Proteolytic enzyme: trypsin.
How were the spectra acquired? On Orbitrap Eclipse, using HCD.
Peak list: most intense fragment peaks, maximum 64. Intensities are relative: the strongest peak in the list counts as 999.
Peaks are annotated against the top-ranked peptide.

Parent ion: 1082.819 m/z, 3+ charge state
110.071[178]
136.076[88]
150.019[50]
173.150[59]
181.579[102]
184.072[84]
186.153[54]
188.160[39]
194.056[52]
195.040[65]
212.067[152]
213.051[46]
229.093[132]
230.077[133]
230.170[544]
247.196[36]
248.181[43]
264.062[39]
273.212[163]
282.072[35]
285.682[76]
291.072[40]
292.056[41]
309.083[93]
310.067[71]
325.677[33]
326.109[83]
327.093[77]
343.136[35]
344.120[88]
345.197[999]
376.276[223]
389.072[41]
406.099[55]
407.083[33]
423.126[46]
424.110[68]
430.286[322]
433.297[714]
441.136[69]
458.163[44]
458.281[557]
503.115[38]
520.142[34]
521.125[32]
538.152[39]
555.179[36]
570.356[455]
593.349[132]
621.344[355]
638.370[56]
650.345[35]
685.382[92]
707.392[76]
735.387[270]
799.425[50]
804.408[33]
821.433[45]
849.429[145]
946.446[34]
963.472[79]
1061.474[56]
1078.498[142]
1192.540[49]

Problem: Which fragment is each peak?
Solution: {"y1 +K(tmt)": 376.276, "y2 +G": 433.297, "y3 +H": 570.356, "y3 2+": 285.682, "y4 +D": 685.382, "y5 +N": 799.425, "b1 +(tmt)-D": 345.197, "b2 +I": 458.281, "b3 +Y": 621.344, "b4 +N": 735.387, "b5 +N": 849.429, "b6 +N": 963.472, "b7 +D": 1078.498, "b8 +N": 1192.540, "b6-NH3": 946.446, "b7-NH3": 1061.474, "a2": 430.286, "a3": 593.349, "a4": 707.392, "a5": 821.433, "NN internal": 229.093, "ND internal": 230.077, "NNN internal": 343.136, "NND internal": 344.120, "NNND internal": 458.163, "imm(H)": 110.071, "imm(Y)": 136.076, "intact tag": 230.170}

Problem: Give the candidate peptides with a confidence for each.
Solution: (tmt)-DIYNNNDNNNDNINDNNNNNDHGK(tmt)
Match probability: 99%

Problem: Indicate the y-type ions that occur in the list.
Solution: y1, y2, y3, y4 and y5.

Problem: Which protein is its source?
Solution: Double-strand break repair protein MRE11 (PF3D7_0107800, A0A143ZUM0), residues 1079 to 1102.